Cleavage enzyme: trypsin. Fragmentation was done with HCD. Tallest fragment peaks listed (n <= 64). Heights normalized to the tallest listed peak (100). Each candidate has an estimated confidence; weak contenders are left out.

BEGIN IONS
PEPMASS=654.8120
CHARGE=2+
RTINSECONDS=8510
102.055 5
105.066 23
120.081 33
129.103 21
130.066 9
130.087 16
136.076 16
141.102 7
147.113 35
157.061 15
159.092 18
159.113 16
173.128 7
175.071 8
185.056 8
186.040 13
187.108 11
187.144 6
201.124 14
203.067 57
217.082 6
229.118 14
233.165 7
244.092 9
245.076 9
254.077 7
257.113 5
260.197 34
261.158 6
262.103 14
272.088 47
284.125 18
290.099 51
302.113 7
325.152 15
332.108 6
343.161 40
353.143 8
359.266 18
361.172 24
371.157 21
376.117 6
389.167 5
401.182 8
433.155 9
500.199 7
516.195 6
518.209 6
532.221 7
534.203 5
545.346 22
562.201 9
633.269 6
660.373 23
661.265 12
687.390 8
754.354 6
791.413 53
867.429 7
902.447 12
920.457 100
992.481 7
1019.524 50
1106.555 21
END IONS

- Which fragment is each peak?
  * 147.113 = y1 +K
* 260.197 = y2 +L
* 359.266 = y3 +V
* 545.346 = y4 +W
* 660.373 = y5 +D
* 791.413 = y6 +M
* 920.457 = y7 +E
* 1019.524 = y8 +V
* 1106.555 = y9 +S
* 203.067 = b2 +SN[Deamidated]
* 290.099 = b3 +S
* 389.167 = b4 +V
* 518.209 = b5 +E
* 129.103 = y1-H2O
* 130.087 = y1-NH3
* 902.447 = y7-H2O
* 185.056 = b2-H2O
* 186.040 = b2-NH3
* 272.088 = b3-H2O
* 371.157 = b4-H2O
* 500.199 = b5-H2O
* 175.071 = a2
* 262.103 = a3
* 361.172 = a4
* 159.113 = SV-CO internal
* 187.108 = SV internal
* 201.124 = VE-CO internal
* 229.118 = VE internal
* 302.113 = DW internal
* 376.117 = EMD internal
* 401.182 = DWV internal
* 433.155 = MDW internal
* 532.221 = MDWV internal
* 562.201 = EMDW internal
* 102.055 = imm. E
* 159.092 = imm. W

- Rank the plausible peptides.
    SN[Deamidated]SVEMDWVLK | 99%

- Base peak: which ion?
  m/z 920.457: y7, the last 7 residues (EMDWVLK), charge 1+.